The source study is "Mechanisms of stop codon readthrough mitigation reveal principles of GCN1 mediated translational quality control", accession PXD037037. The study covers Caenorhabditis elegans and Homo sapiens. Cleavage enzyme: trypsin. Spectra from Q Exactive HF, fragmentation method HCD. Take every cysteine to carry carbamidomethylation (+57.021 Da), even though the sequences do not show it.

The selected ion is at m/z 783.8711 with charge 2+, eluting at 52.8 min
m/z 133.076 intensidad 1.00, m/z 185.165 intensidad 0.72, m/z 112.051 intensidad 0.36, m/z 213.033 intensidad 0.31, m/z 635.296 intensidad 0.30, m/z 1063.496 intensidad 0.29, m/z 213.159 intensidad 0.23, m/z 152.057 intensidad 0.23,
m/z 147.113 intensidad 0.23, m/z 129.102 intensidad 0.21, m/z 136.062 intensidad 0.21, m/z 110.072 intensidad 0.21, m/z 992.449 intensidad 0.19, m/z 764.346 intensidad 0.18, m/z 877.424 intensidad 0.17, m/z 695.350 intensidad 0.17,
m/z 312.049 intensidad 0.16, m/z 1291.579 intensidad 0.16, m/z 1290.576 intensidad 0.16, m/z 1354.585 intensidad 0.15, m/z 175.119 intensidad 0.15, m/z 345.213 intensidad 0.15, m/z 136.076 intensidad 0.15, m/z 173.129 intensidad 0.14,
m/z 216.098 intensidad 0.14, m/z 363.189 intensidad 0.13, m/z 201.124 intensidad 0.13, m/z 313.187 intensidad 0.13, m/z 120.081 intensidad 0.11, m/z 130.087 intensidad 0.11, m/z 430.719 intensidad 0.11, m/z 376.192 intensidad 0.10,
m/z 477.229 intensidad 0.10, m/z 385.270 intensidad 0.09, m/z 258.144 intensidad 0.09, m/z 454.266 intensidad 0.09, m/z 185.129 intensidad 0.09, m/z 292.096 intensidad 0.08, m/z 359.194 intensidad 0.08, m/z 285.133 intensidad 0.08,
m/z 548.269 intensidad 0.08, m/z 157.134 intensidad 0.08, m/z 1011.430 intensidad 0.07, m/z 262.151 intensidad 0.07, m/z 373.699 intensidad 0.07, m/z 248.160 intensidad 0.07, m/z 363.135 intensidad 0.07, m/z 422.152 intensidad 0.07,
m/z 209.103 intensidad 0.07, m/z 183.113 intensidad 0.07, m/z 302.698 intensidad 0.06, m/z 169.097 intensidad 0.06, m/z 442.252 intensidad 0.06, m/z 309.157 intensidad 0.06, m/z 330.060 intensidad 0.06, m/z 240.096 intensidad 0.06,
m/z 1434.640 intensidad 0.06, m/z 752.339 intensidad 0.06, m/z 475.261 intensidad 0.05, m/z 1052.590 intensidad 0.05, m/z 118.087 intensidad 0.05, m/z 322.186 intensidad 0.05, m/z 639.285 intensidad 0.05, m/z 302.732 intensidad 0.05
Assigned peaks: 147.113 y1, 363.189 y3, 477.229 y4, 548.269 y5, 635.296 y6, 764.346 y7, 877.424 y8, 992.449 y9, 1063.496 y10, 1354.585 y13, 213.159 b2, 1291.579 b13, 129.102 y1-H2O, 130.087 y1-NH3, 258.144 y2-H2O, 1290.576 y13-CH4SO, 185.165 a2, 292.096 GSM(+15.99) internal, 363.135 GSM(+15.99)A internal
Matches:
1. LVGSM(+15.99)ADLESANSEK	high
Modifications: oxidation on M5
Chemical formula: C63H107N17O27S
Error: +2.1 ppm
Backbone bonds with an ion: 11 of 14
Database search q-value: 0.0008
Source protein: Si:ch211-1a19.3 (CELE_T20F10.2, O18092)
Species: Caenorhabditis elegans
Precursor neutral mass: 1565.728 Da
Residues whose order the peaks leave open: L1-V2, G3-M5